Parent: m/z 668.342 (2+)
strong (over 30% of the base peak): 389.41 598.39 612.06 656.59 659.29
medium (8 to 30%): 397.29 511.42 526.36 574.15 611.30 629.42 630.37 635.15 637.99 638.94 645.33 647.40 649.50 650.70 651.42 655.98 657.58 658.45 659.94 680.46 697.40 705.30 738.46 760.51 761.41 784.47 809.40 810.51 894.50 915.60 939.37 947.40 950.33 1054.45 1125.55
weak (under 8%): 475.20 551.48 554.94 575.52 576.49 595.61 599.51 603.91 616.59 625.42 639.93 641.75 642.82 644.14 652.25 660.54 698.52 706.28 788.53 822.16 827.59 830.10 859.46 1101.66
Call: LPADELVSNYSK (prob. 99%)
PTMs: none | Intensity explained: 36% | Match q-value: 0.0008 | Order not shown by the fragments: D4-E5, N9-K12
Fragment matches: 511.42: y4; 598.39: y5; 697.40: y6; 810.51: y7; 1054.45: y9; 1125.55: y10; 612.06: y11 2+; 526.36: b5; 738.46: b7; 397.29: y3 or b4; 939.37: y8 or b9; 659.29: parent-H2O 2+; 599.51: y5 iso1; 698.52: y6 iso1

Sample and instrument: The study's record names Bathymodiolus thermophilus and Bathymodiolus azoricus. Recorded for this sample: material: gill tissue. Protease for the digest: trypsin. Fragments were measured at unit resolution, so match them within 0.5 m/z.